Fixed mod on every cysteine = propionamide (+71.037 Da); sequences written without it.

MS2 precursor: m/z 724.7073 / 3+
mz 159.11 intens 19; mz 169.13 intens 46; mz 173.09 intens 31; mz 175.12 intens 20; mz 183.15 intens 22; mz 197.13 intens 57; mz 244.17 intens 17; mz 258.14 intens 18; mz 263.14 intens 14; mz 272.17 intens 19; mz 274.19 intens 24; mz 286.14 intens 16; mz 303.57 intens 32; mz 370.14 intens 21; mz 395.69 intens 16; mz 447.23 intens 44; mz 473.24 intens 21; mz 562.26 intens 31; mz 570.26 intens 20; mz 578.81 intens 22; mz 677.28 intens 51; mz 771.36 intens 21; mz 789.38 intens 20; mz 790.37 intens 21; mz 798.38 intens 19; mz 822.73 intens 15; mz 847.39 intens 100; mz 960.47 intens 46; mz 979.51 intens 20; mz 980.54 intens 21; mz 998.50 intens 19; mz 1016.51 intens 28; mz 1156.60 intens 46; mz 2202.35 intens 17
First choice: IM(+15.99)DQALTVGAPVIGLN(+0.98)DSGGAR
Match probability: 0.90
Not ruled out: n/a
Formula: C91H154N26O33S
Monoisotopic mass: 2171.0892 Da
Precursor error: +5.0 ppm
Bond coverage: 9 of 21
Source protein: Propionyl-CoA carboxylase beta chain, mitochondrial (PCCB, Q2TBR0)
Position in protein: 144-165
Residues the ladder does not order: I1-T7, V8-A10, P11-V12, S18-A21
Labelled peaks:
m/z 175.12: y1
m/z 197.13: b2-CH4SO
m/z 258.14: internal-TVG
m/z 395.69: y8++
m/z 447.23: y5
m/z 562.26: y6
m/z 578.81: y12++
m/z 677.28: y7
m/z 771.36: b7-H2O
m/z 789.38: b7
m/z 790.37: y8
m/z 847.39: y9
m/z 960.47: y10
m/z 998.50: b10-H2O
m/z 1016.51: b10
m/z 1156.60: y12

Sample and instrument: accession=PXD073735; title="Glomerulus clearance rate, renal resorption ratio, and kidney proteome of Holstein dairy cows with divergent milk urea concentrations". Organism of origin: Bos taurus. Sample conditions: strain: German Holstein; material: kidney cortex and medulla; medium: total mixed ration, 15% crude protein. The sample was digested using trypsin. Acquisition instrument: Q Exactive HF.